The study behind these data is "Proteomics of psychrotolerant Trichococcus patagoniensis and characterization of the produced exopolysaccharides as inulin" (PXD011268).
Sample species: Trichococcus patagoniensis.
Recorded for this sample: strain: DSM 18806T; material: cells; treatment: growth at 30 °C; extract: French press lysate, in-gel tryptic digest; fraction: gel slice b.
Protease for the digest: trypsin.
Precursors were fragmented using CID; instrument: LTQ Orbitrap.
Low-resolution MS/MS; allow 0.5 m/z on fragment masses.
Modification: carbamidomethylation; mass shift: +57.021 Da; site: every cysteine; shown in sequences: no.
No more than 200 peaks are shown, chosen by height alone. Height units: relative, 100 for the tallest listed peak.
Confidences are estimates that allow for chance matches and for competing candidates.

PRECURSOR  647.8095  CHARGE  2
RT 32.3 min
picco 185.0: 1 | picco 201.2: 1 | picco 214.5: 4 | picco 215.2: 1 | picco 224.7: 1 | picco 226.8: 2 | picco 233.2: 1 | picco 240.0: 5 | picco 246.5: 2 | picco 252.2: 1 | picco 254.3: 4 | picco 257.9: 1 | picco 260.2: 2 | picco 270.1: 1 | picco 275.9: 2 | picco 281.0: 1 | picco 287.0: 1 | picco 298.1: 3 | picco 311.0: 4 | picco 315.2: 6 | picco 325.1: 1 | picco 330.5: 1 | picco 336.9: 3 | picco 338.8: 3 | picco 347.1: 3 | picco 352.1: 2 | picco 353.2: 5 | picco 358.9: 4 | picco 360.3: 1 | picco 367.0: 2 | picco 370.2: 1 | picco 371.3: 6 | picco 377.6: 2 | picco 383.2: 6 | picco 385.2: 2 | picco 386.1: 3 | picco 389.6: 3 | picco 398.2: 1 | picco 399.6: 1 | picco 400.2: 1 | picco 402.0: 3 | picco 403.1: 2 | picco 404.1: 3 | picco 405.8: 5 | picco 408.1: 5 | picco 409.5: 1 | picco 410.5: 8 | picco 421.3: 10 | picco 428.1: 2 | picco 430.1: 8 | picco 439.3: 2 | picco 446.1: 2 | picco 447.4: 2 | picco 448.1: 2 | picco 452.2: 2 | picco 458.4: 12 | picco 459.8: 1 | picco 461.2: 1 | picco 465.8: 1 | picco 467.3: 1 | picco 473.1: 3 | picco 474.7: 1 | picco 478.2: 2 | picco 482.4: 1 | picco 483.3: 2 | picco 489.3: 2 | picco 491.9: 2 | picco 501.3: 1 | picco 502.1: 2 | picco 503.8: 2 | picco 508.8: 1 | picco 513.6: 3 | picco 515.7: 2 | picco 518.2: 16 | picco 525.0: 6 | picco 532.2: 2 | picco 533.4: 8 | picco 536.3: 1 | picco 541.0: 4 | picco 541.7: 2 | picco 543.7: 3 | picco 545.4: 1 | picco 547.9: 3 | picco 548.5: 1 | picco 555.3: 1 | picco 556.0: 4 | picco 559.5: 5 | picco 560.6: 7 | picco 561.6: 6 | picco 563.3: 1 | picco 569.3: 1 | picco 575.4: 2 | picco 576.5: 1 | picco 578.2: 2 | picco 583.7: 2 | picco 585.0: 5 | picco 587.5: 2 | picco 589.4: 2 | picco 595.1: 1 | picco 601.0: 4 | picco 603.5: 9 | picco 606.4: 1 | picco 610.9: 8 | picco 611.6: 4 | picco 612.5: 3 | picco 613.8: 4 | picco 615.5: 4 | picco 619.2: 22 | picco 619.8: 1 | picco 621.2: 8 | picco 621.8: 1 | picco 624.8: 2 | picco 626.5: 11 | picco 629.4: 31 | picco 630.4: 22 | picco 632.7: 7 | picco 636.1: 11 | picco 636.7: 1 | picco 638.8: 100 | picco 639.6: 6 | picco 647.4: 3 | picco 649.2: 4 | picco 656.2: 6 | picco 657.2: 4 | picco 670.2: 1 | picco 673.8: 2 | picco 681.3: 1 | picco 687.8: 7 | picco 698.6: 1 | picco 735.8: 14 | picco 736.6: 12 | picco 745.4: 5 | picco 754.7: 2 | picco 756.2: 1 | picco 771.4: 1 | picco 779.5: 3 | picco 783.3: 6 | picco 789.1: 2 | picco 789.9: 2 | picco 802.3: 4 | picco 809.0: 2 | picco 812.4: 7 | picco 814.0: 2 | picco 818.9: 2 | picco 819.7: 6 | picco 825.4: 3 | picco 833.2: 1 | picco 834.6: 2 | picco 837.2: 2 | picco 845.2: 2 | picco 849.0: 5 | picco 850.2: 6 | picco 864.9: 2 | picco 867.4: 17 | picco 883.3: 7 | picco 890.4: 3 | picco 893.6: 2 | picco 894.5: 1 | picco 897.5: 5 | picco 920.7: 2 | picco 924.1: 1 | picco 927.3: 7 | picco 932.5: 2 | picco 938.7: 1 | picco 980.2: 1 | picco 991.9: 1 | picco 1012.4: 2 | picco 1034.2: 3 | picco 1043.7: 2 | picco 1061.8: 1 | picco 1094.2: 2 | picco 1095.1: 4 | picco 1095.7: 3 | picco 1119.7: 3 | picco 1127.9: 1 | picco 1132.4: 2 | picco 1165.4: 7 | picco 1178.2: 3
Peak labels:
371.3,y3+ +PVR
458.4,y4+ +S
621.2,y5+ +Y
867.4,y7+ +MD
315.2,b3+ +QAD
603.5,y5-H2O+
298.1,b3-NH3+
638.8,p-H2O++
Ranked matches:
  QADLMDYSPVR, probability 0.99
PTMs: none | Calculated monoisotopic mass: 1293.6023 Da | Error: +1.6 ppm | Share of listed intensity explained: 22% | Protein: Proline--tRNA ligase (proS, A0A2T5I971) | Residues: 19-29 | Measured neutral mass: 1293.604 Da | Stretches of unproven order: Q1-D3, M5-D6, P9-R11